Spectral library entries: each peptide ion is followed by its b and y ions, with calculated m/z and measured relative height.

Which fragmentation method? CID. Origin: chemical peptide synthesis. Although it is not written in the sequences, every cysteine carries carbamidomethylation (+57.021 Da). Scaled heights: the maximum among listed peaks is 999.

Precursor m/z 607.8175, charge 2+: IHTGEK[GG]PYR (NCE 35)
964.485(999) <y7>
251.150(559) <b2>
551.275(480) <y8++>
863.437(390) <y6>
352.198(190) <b3>
435.235(180) <y3>
677.373(160) <y4>
538.262(140) <b5>
780.400(100) <b6>
806.416(100) <y5>
175.119(30) <y1>

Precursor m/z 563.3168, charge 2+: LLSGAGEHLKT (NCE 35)
899.458(999) <y9>
450.233(490) <y9++>
503.788(430) <b10++>
878.473(280) <b9>
684.367(230) <y6>
812.426(210) <y8>
227.175(200) <b2>
506.775(190) <y10++>
765.389(120) <b8>
248.160(100) <y2>
498.303(100) <y4>
442.266(80) <b5>
314.207(70) <b3>
361.245(70) <y3>
755.405(70) <y7>
383.198(50) <b8++>
499.287(40) <b6>
628.330(30) <b7>
406.717(20) <y8++>
627.346(20) <y5>
1006.568(20) <b10>
1012.542(20) <y10>
371.229(10) <b4>
378.206(10) <y7++>
439.740(10) <b9++>

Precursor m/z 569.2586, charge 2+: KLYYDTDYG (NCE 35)
899.415(999) <b7>
531.743(969) <b8++>
405.250(190) <b3>
239.103(180) <y2>
733.268(130) <y6>
683.340(120) <b5>
784.388(90) <b6>
450.211(60) <b7++>
455.177(60) <y4>
242.186(50) <b2>
896.331(50) <y7>
354.130(30) <y3>
1062.478(30) <b8>
1009.415(20) <y8>

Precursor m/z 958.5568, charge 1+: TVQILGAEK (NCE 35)
517.298(999) <y5>
404.214(859) <y4>
630.382(639) <y6>
758.441(430) <y7>
812.451(410) <b8>
442.266(390) <b4>
683.409(360) <b7>
612.372(250) <b6>
329.182(240) <b3>
555.350(200) <b5>
857.509(80) <y8>
347.193(70) <y3>
276.155(20) <y2>

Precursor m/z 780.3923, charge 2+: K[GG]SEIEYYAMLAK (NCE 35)
988.481(999) <y8>
1230.608(789) <y10>
1101.565(719) <y9>
859.438(619) <y7>
572.304(460) <b4>
696.375(440) <y6>
701.346(340) <b5>
459.220(320) <b3>
533.312(280) <y5>
462.274(220) <y4>
1342.635(220) <b10>
331.234(200) <y3>
864.410(200) <b6>
1027.473(200) <b7>
1317.640(200) <y11>
330.177(190) <b2>
1229.551(180) <b9>
1098.510(170) <b8>
1413.672(150) <b11>
615.279(100) <b9++>
659.323(70) <y11++>
671.821(50) <b10++>
707.340(50) <b11++>
514.240(30) <b7++>
549.759(30) <b8++>
430.223(20) <y7++>
551.286(20) <y9++>
494.744(10) <y8++>

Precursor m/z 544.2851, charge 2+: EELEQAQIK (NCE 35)
587.351(999) <y5>
459.293(839) <y4>
716.394(579) <y6>
415.243(390) <y7++>
388.255(340) <y3>
260.197(320) <y2>
829.478(310) <y7>
941.457(170) <b8>
259.092(90) <b2>
372.177(70) <b3>
700.315(70) <b6>
501.219(60) <b4>
358.701(50) <y6++>
629.278(50) <b5>
828.373(50) <b7>
479.764(30) <y8++>
958.520(20) <y8>

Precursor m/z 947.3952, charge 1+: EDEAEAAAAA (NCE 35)
858.348(999) <b9>
787.310(529) <b8>
716.273(150) <b7>
645.236(50) <b6>
574.283(20) <y7>
374.203(10) <y5>
445.157(10) <b4>

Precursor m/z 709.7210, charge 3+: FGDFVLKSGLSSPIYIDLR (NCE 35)
889.514(999) <y7>
445.261(959) <y7++>
679.345(609) <b6>
781.451(470) <y14++>
288.203(340) <y2>
1238.642(300) <b12>
920.480(290) <b17++>
488.777(260) <y8++>
830.985(240) <y15++>
1064.578(240) <b10>
516.314(220) <y4>
619.824(210) <b12++>
724.909(210) <y13++>
566.261(190) <b5>
976.546(160) <y8>
792.461(150) <y6>
806.424(130) <b15++>
904.519(120) <y16++>
403.230(110) <y3>
532.792(110) <b10++>
962.033(100) <y17++>
807.440(90) <b7>
862.967(90) <b16++>
1063.578(90) <y9>
1151.609(90) <b11>
320.124(70) <b3>
660.862(70) <y12++>
467.193(50) <b4>
576.308(50) <b11++>
668.351(50) <b13++>
990.544(40) <y18++>
588.835(30) <y10++>
894.472(30) <b8>
951.493(30) <b9>
340.192(20) <y5++>
404.224(20) <b7++>
1448.778(10) <b14>

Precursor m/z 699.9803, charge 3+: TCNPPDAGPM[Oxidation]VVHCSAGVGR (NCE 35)
861.906(999) <y17++>
918.928(809) <y18++>
813.320(180) <b8>
262.086(130) <b2>
671.821(100) <y13++>
376.129(40) <b3>
707.340(40) <y14++>
910.372(30) <b9>
643.311(20) <y12++>
685.261(20) <b6>
473.181(10) <b4>
756.298(10) <b7>